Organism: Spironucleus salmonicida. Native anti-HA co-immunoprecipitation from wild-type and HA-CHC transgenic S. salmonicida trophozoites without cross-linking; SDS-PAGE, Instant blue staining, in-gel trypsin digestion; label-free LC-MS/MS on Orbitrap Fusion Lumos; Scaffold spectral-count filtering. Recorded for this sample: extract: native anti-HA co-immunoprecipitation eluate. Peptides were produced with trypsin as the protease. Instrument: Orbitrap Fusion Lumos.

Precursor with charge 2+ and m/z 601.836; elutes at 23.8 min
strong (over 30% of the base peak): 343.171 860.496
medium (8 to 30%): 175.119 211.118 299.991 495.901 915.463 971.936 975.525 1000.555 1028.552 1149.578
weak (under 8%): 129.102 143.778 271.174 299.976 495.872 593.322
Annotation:
  175.119 y1 +R
  860.496 y7
  975.525 y8 +D
  343.171 b3 +ARD
  915.463 b8
  1028.552 b9 +L
  271.174 y2-17
  211.118 b2-17
  1000.555 a9
  593.322 p-17^2
Candidate peptides:
- ARDPNTFLLR 0.90
Modified residues: none
Elemental formula: C53H87N17O15
Calculated monoisotopic mass: 1201.6568 Da
Intensity explained: 78%
Bonds covered: 4 of 9
Protein match: Nucleolar GTP-binding protein 2 (SS50377_10904, V6M616)
Location: 85-94
Observed mass: 1201.657 Da
Order taken from the database: A1-R2, P4-L8